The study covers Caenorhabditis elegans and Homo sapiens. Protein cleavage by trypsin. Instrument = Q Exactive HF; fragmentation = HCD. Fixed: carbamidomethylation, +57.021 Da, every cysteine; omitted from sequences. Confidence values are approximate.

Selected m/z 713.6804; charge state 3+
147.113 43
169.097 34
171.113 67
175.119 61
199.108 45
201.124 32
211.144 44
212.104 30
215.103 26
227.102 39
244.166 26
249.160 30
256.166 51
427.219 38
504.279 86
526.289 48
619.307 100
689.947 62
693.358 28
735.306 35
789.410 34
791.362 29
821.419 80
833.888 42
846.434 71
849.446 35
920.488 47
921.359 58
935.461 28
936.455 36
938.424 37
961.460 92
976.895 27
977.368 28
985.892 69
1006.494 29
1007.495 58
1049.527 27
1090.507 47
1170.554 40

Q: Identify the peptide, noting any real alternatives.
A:
  VDILHDQVEEN[Deamidated]GGLDSLER, secure

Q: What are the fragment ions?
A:
619.31  y5
961.46  y9
504.28  y4
821.42  b7
846.43  y8
175.12  y1
1090.51  y10
920.49  b8
789.41  y7
693.36  b6
1049.53  b9
215.10  b2

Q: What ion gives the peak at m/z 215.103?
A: m/z 215.103 is b2: the first 2 residues (VD), charge 1+.

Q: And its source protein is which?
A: Importin subunit alpha-2 (ima-2, P91276, Caenorhabditis elegans), residues 469 to 487.

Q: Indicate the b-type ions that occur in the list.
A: b2, b6, b7, b8 and b9.

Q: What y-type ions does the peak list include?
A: y1, y4, y5, y7, y8, y9 and y10.